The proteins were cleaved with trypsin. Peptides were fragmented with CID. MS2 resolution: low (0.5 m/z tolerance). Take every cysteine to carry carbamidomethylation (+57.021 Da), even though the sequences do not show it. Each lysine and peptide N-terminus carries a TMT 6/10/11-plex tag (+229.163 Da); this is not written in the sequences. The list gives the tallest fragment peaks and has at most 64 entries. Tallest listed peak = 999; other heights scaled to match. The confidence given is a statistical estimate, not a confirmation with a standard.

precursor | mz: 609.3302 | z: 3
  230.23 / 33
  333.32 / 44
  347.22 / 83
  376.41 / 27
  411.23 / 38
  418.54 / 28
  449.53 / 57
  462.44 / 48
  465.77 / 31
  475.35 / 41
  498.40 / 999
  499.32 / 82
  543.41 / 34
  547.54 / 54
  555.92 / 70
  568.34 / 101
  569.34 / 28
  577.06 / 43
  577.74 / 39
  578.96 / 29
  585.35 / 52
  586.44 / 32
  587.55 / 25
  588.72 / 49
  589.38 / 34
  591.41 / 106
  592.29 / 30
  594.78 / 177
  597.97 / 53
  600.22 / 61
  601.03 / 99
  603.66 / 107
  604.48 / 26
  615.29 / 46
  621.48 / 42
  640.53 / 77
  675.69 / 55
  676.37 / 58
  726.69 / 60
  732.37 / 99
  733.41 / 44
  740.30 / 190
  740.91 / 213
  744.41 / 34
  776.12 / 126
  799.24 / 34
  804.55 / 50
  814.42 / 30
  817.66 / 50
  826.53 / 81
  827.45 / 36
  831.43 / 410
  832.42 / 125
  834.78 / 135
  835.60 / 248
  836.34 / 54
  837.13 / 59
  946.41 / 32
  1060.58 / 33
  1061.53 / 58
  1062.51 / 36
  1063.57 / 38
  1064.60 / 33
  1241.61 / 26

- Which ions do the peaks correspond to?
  {"y(3)": 347.22, "b(2)-H2O": 411.23, "b(7)^2": 498.40, "b(3)-NH3": 568.34, "b(3)-NH3 M+1": 569.34, "b(3)": 585.35, "p-H2O^3": 603.66, "y(12)^2": 621.48, "b(10)^2": 640.53, "y(7)": 732.37, "y(7) M+1": 733.41, "b(12)^2": 740.30, "b(13)^2": 776.12, "b(14)^2": 826.53, "y(8)": 831.43, "y(8) M+1": 832.42, "y(9)": 946.41, "y(12)": 1241.61}

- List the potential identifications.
  AQRPPTDVGQAEATR [very strong, 99%]

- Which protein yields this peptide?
  G-protein coupled receptor 35 (GPR35, Q9HC97), residues 199 to 213.

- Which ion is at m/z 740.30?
  The ion observed at m/z 740.30 is b(12)^2. It represents the first 12 residues (AQRPPTDVGQAE), charge 2+.

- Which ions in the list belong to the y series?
  y3, y7, y8, y9 and y12.

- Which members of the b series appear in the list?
  b3, b7, b10, b12, b13 and b14.